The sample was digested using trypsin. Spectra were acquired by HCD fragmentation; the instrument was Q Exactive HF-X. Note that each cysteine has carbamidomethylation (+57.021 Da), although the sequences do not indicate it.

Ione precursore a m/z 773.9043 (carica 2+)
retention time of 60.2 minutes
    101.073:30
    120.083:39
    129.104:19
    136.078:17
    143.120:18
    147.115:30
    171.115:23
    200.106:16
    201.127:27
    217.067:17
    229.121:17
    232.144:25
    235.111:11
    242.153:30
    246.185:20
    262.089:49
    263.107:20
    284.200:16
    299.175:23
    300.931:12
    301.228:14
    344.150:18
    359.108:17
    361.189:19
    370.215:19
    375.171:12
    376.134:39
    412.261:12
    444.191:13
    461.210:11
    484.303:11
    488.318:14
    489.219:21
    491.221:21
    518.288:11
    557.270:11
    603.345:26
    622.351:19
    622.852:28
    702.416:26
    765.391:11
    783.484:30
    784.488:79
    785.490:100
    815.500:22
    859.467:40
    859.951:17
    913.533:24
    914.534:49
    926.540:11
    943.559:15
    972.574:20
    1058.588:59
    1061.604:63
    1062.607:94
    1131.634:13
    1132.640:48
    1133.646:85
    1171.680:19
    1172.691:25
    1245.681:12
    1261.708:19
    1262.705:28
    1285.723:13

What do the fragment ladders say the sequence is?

From precursor m/z 773.9043 and charge 2+, the neutral mass comes to 1545.794 Da.

y series read C-terminus first; origin at water plus a proton (19.018):
y1 147.115: +128.097 = K
y2 246.185: +99.070 = V
y4 488.318: +242.133 = a gap that could be E + L/I, or K + N
y5 603.345: +115.027 = D
y6 702.416: +99.071 = V
y7 815.500: +113.084 = L/I
y8 943.559: +128.059 = Q
y9 1058.588: +115.029 = D
y10 1171.680: +113.092 = L/I
y11 1285.723: +114.043 = N
What remains between the final y ion and the whole peptide (MH+)? 261.08 = a gap that could be C(+57.02) + T, or M(+15.99) + N

The b series goes from the N-terminus, and its starting value is a proton (1.007):
b2 262.089: +261.082 = a gap that could be C(+57.02) + T, or M(+15.99) + N
b3 376.134: +114.045 = N
b4 489.219: +113.085 = L/I

Combined: [261.082]NLDQLVD[242.133]VK. These steps give only the mass of each gap. Read L as L or I.

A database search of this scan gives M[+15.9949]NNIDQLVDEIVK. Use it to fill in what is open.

261.082 Da is M[+15.9949]N, whose residues add up to 261.078.
242.133 Da is EI, whose residues add up to 242.127.
Calculated mass 1545.771 Da; observed 1545.794 Da.

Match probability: 0.99
Fragment assignments: immonium Q (101.073), y1-H2O (129.104), y1 (147.115), y2 (246.185), b2 (262.089), internal-VDE (344.150), b3-NH3 (359.108), b3 (376.134), y4 (488.318), b4 (489.219), y5 (603.345), y6 (702.416), precursor-NH3^2+ (765.391), y7 (815.500), y8-NH3 (926.540), y8 (943.559), y9 (1058.588), y10 (1171.680), y11 (1285.723)
Probable second peptide in the scan: NPYSIILLDEIEK, 2+, precursor 773.93. Ions: b3 (375.171), y4 (518.288), y8 (972.574), y10 (1172.691)